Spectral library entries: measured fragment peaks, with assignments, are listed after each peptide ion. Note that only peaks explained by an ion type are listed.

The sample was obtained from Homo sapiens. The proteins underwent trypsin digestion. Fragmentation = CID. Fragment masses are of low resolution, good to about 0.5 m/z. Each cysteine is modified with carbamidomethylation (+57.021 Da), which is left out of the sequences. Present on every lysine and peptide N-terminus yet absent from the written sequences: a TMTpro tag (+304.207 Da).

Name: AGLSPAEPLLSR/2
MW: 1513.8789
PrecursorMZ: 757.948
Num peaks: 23
376.4 202 b1
433.4 171 b2
518.5 93 a3
546.5 401 b3
568.5 57 y5-NH3
585.5 999 y5
586.6 68 y5 isotope
615.5 70 b4-H2O
633.6 537 b4
749.1 200 parent-H2O++
801.8 174 b6
882.7 576 y8
883.8 59 y8 isotope
902.7 68 a7
912.7 70 b7-H2O
930.7 830 b7
931.7 68 b7 isotope
969.8 479 y9
1082.9 77 y10
1139.9 555 y11
1140.9 134 b9
1254.1 47 b10
1341.1 52 b11
Estimated confidence: 99%

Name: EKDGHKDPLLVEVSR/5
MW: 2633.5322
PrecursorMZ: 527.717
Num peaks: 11
457.1 372 y8++
490.4 148 y4
491.5 705 b3++
552.3 772 y12+++
575.3 999 b7+++
589.5 162 y5
590.5 61 y5 isotope
702.5 163 y6
730.7 73 y10++
912.7 300 y8
913.7 171 y8 isotope
Estimated confidence: 99%

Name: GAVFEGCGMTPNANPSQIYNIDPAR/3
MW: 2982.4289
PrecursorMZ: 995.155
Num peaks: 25
343.3 407 y3
458.3 670 y4
459.3 234 y4 isotope
532.4 260 b3
637.6 197 y11++
658.2 326 b10++
685.5 301 y6
799.2 589 b13++
835.8 999 y15++
848.5 504 y7
849.5 253 y7 isotope
886.4 469 y16++
961.6 309 y8
1025.7 149 b7
1069.0 720 b18++
1088.7 140 y20++
1213.8 432 b9
1214.8 330 b9 isotope
1255.8 241 y11-H2O
1273.8 470 y11
1314.8 814 b10
1388.0 182 y12
1388.9 196 y12 isotope
1670.1 170 y15
1711.0 169 b14
Estimated confidence: 99%

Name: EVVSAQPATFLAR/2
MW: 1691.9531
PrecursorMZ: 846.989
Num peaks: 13
434.4 999 b1
435.3 165 b1 isotope
533.5 807 b2
534.5 365 b2 isotope
632.5 690 b3
775.5 494 y7
790.6 192 b5
903.7 191 y8
918.6 514 b6
974.8 273 y9
1061.8 662 y10
1160.9 304 y11
1259.9 261 y12
Estimated confidence: 99%